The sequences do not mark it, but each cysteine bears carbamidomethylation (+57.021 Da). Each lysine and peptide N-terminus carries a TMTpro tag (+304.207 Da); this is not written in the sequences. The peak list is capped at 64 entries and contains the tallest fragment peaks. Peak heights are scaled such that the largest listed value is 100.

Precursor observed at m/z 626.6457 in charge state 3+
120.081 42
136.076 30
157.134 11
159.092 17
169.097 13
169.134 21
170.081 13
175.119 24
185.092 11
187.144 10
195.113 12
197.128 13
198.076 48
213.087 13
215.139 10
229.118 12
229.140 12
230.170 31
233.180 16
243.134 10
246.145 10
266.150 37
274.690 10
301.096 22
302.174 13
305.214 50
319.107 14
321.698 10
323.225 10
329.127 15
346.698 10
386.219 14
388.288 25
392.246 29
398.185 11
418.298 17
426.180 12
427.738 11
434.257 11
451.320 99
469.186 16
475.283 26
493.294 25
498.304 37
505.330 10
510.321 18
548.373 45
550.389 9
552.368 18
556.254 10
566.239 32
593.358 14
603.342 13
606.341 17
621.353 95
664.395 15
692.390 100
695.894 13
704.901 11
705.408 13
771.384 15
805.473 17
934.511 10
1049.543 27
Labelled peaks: 246.145 y2 +LN, 392.246 b1 +S, 493.294 b2 +T, 621.353 b3 +Q, 692.390 b4 +A, 805.473 b5 +L, 934.511 b6 +E, 1049.543 b7 +D, 229.118 y2-NH3, 475.283 b2-H2O, 603.342 b3-H2O, 593.358 a3, 664.395 a4, 266.150 int. PPA, 301.096 int. CGT-H2O, 319.107 int. CGT, 329.127 int. PAC, 426.180 int. PPAC, 305.214 cleaved tag
Best candidate: STQALEDPPACGTLN
P(correct): 99%
Modified residues: only the fixed ones | Elemental formula: C72[13C]7H129N19[15N]2O29S | Monoisotopic mass: 1876.9161 Da | Explained intensity: 39% | Cleavages seen: 8 of 14 | Measured neutral mass: 1876.915 Da | Order not fixed by the main ion series: P8-T13, L14-N15

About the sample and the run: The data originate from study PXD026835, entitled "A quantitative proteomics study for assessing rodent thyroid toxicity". Taxon: Rattus norvegicus. Recorded for this sample: strain: Wistar (RjHan:WI), male; material: liver; fraction: 2. The enzyme used for digestion was trypsin. Spectra were acquired by HCD fragmentation; the instrument was Q Exactive HF.